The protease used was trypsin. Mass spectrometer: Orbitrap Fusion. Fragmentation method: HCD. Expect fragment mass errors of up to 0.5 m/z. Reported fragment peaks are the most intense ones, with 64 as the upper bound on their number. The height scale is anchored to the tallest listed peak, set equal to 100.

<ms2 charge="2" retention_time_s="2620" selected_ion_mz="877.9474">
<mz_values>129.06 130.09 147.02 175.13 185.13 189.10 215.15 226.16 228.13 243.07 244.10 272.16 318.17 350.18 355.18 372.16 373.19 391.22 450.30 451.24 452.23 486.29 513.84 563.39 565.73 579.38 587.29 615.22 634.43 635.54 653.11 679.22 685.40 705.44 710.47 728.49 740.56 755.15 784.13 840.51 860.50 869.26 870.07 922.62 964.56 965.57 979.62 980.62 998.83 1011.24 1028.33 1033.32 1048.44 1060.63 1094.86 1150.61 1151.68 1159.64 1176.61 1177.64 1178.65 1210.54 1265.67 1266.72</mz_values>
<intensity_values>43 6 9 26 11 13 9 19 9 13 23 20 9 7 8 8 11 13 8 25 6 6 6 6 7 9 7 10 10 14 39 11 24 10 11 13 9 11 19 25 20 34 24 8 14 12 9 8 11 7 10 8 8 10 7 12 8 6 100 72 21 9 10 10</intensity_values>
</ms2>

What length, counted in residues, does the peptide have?
15 amino acid residues.

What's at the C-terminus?
Arginine [R].

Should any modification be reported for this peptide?
No modifications to list.

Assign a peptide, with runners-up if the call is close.
TSFDKPDQMAALFKR, probability 99%

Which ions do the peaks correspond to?
- y_10, 1176.61
- y_10 13C, 1177.64
- y_11++, 653.11
- precursor-H2O++, 869.26
- y_1, 175.13
- b_4, 451.24
- y_13++, 784.13
- y_8, 964.56
- b_2, 189.10
- y_12++, 710.47
- y_5, 634.43
- y_6, 705.44
- b_5, 579.38
- b_3-H2O, 318.17
- y_3, 450.30
- b_4 13C, 452.23
- y_10-NH3, 1159.64
- y_4, 563.39

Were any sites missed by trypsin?
missed=1; after K14.

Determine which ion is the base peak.
m/z 1176.61 is due to y_10, that is, the last 10 residues (PDQMAALFKR), charge 1+.

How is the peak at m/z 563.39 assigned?
The ion at m/z 563.39 is y_4, corresponding to the last 4 residues (LFKR), charge 1+.